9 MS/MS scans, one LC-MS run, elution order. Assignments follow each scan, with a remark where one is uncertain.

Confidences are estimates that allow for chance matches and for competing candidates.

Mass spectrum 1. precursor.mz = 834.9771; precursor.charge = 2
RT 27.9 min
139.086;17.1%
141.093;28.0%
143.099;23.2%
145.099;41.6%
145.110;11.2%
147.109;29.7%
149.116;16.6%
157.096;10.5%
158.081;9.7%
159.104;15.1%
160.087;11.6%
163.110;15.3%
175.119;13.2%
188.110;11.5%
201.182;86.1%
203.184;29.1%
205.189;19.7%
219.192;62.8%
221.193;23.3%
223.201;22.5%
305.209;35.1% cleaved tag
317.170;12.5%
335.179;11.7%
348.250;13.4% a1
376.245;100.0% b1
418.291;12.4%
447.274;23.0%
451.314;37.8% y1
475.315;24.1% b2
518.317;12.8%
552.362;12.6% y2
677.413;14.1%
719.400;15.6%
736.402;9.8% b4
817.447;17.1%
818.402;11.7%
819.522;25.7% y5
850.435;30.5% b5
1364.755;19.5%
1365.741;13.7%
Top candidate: (+304.21)-AVC(+57.02)TNPGLTK(+304.21)
Confidence in the match: 99%
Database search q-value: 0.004 | Taxon: Penaeus vannamei | Specificity: one end was not made by the enzyme | Order taken from the database: C3-T4, P6-L8

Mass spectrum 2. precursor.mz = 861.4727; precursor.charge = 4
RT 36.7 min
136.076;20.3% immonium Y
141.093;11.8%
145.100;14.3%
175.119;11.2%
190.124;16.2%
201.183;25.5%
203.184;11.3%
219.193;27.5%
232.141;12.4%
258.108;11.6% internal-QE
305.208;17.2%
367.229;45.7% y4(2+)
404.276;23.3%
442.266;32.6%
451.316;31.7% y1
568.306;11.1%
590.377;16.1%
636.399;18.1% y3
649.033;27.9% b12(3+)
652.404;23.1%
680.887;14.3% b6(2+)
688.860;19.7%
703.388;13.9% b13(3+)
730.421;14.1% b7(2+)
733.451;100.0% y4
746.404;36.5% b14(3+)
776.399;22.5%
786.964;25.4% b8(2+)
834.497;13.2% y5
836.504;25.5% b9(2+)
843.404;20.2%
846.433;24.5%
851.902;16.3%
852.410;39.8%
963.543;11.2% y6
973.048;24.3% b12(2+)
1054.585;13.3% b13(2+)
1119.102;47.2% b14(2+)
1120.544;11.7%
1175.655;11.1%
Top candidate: (+304.21)-EEIHK(+304.21)DVLVSGEYEIQETPGQK(+304.21) via the M+2 peak
Confidence in the match: 98%
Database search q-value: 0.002 | Taxon: Penaeus vannamei | Order taken from the database: E1-D6, S10-E12, I15-Q16, G20-Q21

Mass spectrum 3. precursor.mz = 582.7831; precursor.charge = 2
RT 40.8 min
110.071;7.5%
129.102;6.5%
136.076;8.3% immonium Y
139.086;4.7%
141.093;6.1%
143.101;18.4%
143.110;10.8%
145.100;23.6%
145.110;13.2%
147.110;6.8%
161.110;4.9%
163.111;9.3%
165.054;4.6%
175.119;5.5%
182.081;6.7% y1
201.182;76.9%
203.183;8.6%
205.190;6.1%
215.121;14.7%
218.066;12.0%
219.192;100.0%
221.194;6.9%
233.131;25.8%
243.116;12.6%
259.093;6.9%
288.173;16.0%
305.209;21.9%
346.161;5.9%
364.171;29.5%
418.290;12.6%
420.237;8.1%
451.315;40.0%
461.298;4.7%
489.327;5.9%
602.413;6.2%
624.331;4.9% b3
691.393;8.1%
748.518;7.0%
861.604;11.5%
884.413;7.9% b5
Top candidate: (+304.21)-TMSMEVY
Confidence in the match: 45%

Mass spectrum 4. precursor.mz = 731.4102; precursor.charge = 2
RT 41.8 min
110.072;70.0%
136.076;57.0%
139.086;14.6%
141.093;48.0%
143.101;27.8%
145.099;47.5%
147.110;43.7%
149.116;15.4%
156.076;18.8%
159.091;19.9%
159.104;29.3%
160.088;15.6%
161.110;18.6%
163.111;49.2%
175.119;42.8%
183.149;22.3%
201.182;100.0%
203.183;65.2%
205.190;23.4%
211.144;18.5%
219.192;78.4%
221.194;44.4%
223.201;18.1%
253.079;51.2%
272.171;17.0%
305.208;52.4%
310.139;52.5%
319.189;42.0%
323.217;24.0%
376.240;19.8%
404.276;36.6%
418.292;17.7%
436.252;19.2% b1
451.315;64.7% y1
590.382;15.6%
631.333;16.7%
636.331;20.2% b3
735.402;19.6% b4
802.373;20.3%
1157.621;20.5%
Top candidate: (+304.21)-MEAVFEK(+304.21)
Confidence in the match: 60%

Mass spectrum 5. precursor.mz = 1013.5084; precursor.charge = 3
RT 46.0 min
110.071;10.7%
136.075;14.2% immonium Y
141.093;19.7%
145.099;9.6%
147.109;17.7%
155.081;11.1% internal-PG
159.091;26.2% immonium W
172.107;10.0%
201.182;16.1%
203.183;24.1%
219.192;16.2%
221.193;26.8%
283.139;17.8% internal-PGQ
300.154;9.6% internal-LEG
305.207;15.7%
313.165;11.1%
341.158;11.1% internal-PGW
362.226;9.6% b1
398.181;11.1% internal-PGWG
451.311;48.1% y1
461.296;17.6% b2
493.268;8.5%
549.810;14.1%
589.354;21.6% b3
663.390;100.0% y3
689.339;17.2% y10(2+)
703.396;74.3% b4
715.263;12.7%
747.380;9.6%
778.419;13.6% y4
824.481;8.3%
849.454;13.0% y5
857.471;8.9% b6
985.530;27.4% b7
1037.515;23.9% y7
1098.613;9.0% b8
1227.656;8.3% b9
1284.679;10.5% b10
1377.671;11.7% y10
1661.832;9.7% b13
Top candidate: (+304.21)-GVQNPGQLEGVYDPGWGMADPDK(+304.21)
Confidence in the match: 99%
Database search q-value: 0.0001 | Specificity: one end was not made by the enzyme | Order taken from the database: P5-G6, V11-D13, P14-W16, G17-M18, P21-D22

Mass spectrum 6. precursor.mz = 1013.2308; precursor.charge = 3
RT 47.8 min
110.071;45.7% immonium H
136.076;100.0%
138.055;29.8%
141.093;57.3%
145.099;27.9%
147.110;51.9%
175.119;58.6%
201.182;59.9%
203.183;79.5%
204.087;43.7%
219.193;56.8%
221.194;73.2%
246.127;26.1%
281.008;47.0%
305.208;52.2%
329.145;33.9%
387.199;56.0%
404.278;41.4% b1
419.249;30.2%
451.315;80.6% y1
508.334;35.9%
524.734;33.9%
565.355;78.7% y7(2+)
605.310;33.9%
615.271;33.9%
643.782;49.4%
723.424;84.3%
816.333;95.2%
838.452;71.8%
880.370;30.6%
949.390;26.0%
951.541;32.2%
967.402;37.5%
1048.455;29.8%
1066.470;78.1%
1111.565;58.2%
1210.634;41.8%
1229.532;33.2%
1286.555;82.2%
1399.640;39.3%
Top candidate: (+304.21)-VALVHPDIDRETEETIHDVLK(+304.21)
Confidence in the match: 35%
Competing matches: (+304.21)-TVTSRLPLPSPC(+57.02)TSNIHFPPLRSR (10%)

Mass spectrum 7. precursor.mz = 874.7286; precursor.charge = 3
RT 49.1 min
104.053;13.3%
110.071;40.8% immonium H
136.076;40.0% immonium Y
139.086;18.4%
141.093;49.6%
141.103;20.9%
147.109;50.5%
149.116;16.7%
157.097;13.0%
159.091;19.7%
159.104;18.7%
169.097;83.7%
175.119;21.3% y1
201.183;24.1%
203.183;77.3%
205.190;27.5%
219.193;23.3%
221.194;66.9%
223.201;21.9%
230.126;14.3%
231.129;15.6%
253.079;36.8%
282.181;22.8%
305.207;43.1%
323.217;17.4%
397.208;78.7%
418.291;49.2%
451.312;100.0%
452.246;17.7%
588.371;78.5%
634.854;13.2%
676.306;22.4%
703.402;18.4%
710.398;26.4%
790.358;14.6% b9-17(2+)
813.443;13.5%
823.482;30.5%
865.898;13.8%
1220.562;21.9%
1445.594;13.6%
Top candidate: (+304.21)-FNHC(+57.02)HYNRYNHC(+57.02)YYNR
Confidence in the match: 25%
Competing matches: (+304.21)-IGDC(+57.02)YFNMC(+57.02)TMDAIENHAR (25%)

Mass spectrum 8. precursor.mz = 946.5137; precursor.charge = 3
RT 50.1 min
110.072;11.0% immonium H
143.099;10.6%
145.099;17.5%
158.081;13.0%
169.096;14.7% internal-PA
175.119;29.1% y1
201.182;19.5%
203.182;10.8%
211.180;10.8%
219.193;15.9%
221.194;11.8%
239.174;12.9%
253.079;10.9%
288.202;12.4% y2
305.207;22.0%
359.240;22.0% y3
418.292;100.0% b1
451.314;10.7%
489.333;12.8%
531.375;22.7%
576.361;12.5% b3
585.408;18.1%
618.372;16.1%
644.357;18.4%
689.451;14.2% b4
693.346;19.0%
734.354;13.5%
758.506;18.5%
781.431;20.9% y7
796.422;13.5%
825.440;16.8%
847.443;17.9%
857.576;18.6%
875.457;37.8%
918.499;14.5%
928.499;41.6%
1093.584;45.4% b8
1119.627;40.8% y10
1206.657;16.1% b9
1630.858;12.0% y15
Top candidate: (+304.21)-IGTIGTMDIPATNQPLQHGLDAIR via the M+1 peak
Confidence in the match: 90%
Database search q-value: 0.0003 | Taxon: Penaeus vannamei | Order taken from the database: G2-T3, G5-D8, P10-Q14, P15-Q17, H18-D21

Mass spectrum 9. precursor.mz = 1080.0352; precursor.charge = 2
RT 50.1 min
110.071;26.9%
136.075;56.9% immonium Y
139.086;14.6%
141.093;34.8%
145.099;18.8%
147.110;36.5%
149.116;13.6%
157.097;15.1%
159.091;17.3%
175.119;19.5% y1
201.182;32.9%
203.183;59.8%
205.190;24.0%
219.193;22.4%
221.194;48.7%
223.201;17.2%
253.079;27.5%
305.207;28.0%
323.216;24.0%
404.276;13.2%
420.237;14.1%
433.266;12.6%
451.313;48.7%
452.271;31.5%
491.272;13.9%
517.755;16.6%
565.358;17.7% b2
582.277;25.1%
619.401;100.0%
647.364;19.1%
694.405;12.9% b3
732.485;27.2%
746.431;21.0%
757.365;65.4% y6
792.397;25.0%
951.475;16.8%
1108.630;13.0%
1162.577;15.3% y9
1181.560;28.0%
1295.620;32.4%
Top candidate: (+304.21)-FLESDTYLEPPEVC(+57.02)R
Confidence in the match: 65%

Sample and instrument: The specimen is from Penaeus vannamei. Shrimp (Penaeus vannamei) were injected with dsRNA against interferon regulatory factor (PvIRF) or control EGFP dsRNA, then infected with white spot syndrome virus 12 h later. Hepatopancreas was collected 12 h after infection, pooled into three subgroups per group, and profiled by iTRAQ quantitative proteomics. Sample conditions: material: hepatopancreas; treatment: white spot syndrome virus infection; time: 12 h post infection. The digestion used trypsin. Instrument for these spectra: Q Exactive HF.